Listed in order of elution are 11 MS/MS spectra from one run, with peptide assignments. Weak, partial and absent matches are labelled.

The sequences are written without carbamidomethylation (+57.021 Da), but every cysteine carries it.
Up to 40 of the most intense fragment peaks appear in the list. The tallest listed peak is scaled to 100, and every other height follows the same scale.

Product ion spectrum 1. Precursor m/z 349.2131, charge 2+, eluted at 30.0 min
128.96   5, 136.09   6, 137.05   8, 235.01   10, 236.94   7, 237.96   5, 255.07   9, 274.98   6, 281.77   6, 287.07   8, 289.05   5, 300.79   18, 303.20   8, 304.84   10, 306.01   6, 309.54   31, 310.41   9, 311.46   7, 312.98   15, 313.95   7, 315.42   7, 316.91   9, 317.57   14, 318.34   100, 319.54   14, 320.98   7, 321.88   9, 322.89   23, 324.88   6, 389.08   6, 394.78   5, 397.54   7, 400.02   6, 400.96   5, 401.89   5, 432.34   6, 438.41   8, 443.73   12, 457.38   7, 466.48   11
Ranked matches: not identified

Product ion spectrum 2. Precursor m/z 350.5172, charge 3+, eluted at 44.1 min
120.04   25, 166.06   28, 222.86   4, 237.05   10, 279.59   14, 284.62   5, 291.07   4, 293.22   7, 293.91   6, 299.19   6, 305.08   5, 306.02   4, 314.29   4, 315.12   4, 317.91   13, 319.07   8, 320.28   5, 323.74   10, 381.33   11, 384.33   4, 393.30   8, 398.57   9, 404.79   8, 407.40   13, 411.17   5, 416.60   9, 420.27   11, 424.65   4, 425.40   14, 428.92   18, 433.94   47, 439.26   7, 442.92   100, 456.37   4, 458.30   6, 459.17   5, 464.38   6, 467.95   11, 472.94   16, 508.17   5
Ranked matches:
#1 DGRQEKVAF - 90%
Monoisotopic mass: 1048.5302 Da
Error: -0.4 ppm
Explained intensity: 49%
Bonds covered: 4 of 8
Protein match: Ribonucleoside-diphosphate reductase large chain (cdc22, P36602)
Residues whose order the peaks leave open: G2-E5, K6-V7
Peak identities: 120.04 [imm F] | 166.06 [y1] | 237.05 [y2] | 407.40 [b7++] | 433.94 [b8-H2O++] | 442.92 [b8++] | 464.38 [y4] | 467.95 [y8++]

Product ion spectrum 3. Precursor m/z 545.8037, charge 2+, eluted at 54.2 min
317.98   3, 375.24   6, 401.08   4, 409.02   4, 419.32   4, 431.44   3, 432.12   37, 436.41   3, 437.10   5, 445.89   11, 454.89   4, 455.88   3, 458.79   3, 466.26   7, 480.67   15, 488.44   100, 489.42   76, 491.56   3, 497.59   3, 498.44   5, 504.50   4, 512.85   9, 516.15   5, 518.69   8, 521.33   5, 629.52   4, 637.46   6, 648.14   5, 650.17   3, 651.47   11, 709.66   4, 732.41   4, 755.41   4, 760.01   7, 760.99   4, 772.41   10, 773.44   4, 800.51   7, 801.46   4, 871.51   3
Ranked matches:
#1 DSAYRRPLL - 95%
Monoisotopic mass: 1089.5931 Da
Error: -0.2 ppm
Explained intensity: 37%
Bonds covered: 4 of 8
Protein match: Probable clathrin heavy chain (chc1, Q10161)
Residues whose order the peaks leave open: S2-Y4, R6-L8
Peak identities: 437.10 [b4] | 480.67 [b8++] | 488.44 [y8++] | 498.44 [y4] | 637.46 [y5-NH3] | 732.41 [b6-NH3] | 800.51 [y6-NH3] | 801.46 [y6-NH3 13C] | 871.51 [y7-NH3]

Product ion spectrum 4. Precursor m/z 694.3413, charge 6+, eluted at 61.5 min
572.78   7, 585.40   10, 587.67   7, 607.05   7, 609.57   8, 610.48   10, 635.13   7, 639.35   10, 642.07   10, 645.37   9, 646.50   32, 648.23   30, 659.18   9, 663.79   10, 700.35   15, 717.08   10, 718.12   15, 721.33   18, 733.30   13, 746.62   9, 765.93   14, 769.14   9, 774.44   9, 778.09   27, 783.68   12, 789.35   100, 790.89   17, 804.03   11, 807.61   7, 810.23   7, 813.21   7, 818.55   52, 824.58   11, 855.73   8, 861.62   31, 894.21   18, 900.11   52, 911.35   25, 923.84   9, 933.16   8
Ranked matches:
#1 [+42.0106]-SAEQEKKTQGTTKEEQKSSFASEDVASKQTEEAKAVFG - 90%
Monoisotopic mass: 4160.0033 Da
Error: +0.2 ppm
Explained intensity: 37%
Bonds covered: 5 of 37
Protein match: Ran-specific GTPase-activating protein 1 (sbp1, Q09717)
Residues whose order the peaks leave open: S1-A21, V25-E31, E32-G38
Peak identities: 721.33 [y7] | 789.35 [b21+++] | 818.55 [b22+++] | 861.62 [b23+++] | 900.11 [b24+++]

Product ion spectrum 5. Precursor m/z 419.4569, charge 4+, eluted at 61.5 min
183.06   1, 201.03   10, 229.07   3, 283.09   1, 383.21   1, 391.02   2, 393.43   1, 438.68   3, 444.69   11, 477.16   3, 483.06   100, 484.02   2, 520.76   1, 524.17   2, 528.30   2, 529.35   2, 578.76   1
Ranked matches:
#1 DLDAARSAYEEGLKH - 85%
Monoisotopic mass: 1673.8009 Da
Error: -1.4 ppm
Explained intensity: 85%
Bonds covered: 2 of 14
Protein match: Heat shock protein sti1 homolog (sti1, Q9USI5)
Residues whose order the peaks leave open: D1-L2, A4-H15
Peak identities: 201.03 [a2] | 229.07 [b2] | 444.69 [y12+++] | 483.06 [y13+++]

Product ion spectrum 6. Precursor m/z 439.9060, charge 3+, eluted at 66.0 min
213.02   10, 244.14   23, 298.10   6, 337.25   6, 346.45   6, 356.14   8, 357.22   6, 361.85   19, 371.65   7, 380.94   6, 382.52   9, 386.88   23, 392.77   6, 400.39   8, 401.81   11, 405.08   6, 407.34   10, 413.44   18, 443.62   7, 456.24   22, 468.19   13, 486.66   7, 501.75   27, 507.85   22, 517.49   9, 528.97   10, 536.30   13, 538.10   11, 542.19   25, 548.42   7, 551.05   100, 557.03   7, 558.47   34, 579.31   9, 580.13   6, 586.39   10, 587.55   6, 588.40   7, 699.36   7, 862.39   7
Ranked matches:
#1 DSILKAAYPDPK - 98%
Monoisotopic mass: 1316.6976 Da
Error: -1.1 ppm
Explained intensity: 31%
Bonds covered: 7 of 11
Protein match: Tyrosine--tRNA ligase, cytoplasmic (tys1, O14055)
Residues whose order the peaks leave open: L4-A7, P9-D10
Peak identities: 244.14 [y2] | 298.10 [b3-H2O] | 401.81 [y11+++] | 456.24 [y4] | 501.75 [y9++] | 528.97 [b10-H2O++] | 538.10 [b10++] | 558.47 [y10++] | 586.39 [b11++] | 699.36 [b7] | 862.39 [b8]

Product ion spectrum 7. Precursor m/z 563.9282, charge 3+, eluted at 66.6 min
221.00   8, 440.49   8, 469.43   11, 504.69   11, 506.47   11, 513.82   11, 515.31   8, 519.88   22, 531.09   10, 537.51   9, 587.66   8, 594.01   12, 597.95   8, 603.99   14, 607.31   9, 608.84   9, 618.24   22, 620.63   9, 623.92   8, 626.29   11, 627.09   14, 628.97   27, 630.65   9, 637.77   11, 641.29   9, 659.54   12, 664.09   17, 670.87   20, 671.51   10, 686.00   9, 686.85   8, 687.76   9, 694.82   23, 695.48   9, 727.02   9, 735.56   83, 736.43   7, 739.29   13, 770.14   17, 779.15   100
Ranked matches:
#1 DWNPKTLREAEESD - 98%
Monoisotopic mass: 1688.7642 Da
Error: -0.8 ppm
Explained intensity: 42%
Bonds covered: 7 of 13
Protein match: Putative uncharacterized oxidoreductase C1773.04 (SPBC1773.04, O94563)
Residues whose order the peaks leave open: D1-W2, P4-K5, T6-R8, E9-E11
Peak identities: 221.00 [y2] | 506.47 [b8++] | 637.77 [y11++] | 641.29 [b5] | 670.87 [b11++] | 694.82 [y12++] | 735.56 [b12++] | 779.15 [b13++]

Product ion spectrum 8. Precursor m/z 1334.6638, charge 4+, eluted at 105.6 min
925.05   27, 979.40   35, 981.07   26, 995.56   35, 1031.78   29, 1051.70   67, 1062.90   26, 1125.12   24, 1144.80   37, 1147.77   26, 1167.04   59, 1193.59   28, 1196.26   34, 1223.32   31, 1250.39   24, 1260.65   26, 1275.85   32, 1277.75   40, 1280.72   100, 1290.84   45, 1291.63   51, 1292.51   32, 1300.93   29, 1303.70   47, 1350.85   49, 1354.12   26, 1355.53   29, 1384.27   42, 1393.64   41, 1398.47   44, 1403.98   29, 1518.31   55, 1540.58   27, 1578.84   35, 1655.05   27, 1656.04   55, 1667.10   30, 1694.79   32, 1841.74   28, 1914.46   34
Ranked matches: not identified

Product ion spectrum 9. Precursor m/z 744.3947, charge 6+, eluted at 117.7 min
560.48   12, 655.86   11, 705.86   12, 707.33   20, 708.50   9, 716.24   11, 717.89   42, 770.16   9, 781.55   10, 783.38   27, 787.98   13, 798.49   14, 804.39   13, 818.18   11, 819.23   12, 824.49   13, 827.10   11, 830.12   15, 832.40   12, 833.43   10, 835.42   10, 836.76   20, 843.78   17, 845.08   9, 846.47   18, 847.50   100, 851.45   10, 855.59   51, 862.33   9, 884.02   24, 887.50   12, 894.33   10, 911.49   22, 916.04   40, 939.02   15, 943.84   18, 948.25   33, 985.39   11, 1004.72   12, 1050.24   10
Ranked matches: no confident match

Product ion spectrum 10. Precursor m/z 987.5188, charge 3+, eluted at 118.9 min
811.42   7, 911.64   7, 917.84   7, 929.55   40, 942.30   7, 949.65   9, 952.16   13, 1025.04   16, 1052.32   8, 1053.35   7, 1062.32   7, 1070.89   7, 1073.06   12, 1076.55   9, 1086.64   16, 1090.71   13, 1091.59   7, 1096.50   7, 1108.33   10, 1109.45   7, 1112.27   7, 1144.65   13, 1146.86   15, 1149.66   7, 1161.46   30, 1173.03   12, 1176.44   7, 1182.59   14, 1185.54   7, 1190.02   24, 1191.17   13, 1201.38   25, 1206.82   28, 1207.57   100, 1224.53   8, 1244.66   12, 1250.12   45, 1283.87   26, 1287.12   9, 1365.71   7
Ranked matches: unknown

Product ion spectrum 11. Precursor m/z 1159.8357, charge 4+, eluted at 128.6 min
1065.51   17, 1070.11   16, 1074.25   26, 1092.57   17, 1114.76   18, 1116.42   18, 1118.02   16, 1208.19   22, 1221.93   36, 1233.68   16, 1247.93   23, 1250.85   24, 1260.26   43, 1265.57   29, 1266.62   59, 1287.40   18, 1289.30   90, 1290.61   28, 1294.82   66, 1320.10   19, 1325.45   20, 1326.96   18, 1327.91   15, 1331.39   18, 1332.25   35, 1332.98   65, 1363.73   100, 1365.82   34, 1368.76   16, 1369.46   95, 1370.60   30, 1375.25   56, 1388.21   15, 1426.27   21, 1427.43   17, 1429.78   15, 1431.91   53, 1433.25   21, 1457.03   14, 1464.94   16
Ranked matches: not identified

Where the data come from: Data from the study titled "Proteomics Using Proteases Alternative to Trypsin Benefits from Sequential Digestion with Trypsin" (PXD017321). The sample originates from Schizosaccharomyces pombe OY26. These are CID spectra acquired on LTQ Orbitrap Elite. Low-resolution MS/MS; allow 0.5 m/z on fragment masses.